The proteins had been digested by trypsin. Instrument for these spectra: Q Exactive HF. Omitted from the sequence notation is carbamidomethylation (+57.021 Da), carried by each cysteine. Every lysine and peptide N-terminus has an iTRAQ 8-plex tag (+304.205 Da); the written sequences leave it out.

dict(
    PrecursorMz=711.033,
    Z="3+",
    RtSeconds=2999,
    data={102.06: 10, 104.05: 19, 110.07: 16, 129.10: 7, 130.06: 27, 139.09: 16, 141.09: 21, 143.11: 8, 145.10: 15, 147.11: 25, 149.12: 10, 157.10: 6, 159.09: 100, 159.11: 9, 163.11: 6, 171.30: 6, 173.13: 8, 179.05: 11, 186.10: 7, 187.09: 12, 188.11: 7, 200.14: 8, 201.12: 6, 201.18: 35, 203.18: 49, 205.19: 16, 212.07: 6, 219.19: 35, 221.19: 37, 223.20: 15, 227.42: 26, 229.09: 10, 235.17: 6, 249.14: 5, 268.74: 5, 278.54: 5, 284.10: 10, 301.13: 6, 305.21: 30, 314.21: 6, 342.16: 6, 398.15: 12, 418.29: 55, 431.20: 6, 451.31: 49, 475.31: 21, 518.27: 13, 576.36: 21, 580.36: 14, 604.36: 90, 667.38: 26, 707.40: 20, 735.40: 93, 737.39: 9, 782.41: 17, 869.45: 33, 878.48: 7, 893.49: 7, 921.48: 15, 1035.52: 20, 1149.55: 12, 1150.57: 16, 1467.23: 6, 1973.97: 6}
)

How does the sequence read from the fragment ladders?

Converting the precursor at m/z 711.033 (3+) to neutral mass gives 2130.077 Da.

Stepping through the y ions from the C-terminus, beginning from water plus a proton (19.018):
y1 451.31: +432.29 = K(+304.21)
y2 580.36: +129.05 = E
y3 667.38: +87.02 = S
y4 782.41: +115.03 = D
y5 869.45: +87.04 = S
The whole peptide (MH+) lies 1261.63 above the last y ion, matching a gap (residues unknown)

b series, N-terminal residue first, counted from a proton (1.007):
b1 418.29: +417.28 = L/I with the terminal +304.21
b2 475.31: +57.02 = G
b3 604.36: +129.05 = E
b4 735.40: +131.04 = M
b5 921.48: +186.08 = W
b6 1035.52: +114.04 = N
b7 1149.55: +114.03 = N

The complement of y 869.45 lies 113.09 from b 1149.55: L/I

LGEMWNNLSDSEK is the matched peptide, and its calculated mass is 2130.088 Da. These steps cannot tell L from I.

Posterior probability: 0.99
Peak assignments:
159.09  immonium W
735.40  b4
604.36  b3
418.29  b1
451.31  y1
869.45  y5
667.38  y3
576.36  a3
475.31  b2
1035.52  b6
707.40  a4
104.05  immonium M
782.41  y4
921.48  b5
580.36  y2
1149.55  b7
229.09  internal NN
102.06  immonium E
173.13  internal LS-28
301.13  internal WN
201.12  internal LS